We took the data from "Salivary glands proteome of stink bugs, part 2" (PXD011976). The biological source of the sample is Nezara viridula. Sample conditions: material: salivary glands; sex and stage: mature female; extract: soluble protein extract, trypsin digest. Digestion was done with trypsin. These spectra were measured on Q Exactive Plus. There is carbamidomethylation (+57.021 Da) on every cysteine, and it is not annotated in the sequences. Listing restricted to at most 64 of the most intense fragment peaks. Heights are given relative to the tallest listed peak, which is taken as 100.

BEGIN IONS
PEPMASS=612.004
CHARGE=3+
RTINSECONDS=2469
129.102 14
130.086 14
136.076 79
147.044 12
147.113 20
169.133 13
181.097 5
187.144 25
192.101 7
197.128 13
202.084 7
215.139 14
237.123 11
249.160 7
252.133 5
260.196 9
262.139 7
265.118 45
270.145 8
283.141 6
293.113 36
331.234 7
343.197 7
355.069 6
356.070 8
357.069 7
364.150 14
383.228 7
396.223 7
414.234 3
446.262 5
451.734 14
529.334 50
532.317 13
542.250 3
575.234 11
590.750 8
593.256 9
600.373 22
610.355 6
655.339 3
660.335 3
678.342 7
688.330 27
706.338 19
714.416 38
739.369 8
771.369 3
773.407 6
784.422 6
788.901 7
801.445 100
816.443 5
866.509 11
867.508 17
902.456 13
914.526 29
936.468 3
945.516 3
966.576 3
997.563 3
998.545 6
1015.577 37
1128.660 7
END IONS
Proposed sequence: YEAAGTLITLSNAPTAIK
Conf.: firm
Share of listed intensity explained: 75%
Backbone bonds with an ion: 13 of 17
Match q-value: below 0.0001
Protein match: Coatomer subunit beta (NEZAVI_LOCUS3390, A0A9P0H072)
Species: Nezara viridula
Fragment ions: y1-H2O (129.102), y1-NH3 (130.086), Imm-Y (136.076), y1 (147.113), internal TL-CO (187.144), internal TL-H2O (197.128), internal TL (215.139), internal APT-H2O (252.133), y2 (260.196), a2 (265.118), internal APT (270.145), internal NAP (283.141), b2 (293.113), y3 (331.234), internal AGTL (343.197), b3 (364.150), internal PTAI (383.228), y5 (529.334), b6 (593.256), y6 (600.373), a7 (678.342), b7-H2O (688.330), b7 (706.338), y7 (714.416), y8-NH3 (784.422), y8 (801.445), b9-H2O (902.456), y9 (914.526), y10-H2O (997.563), y10-NH3 (998.545), y10 (1015.577), y11 (1128.660)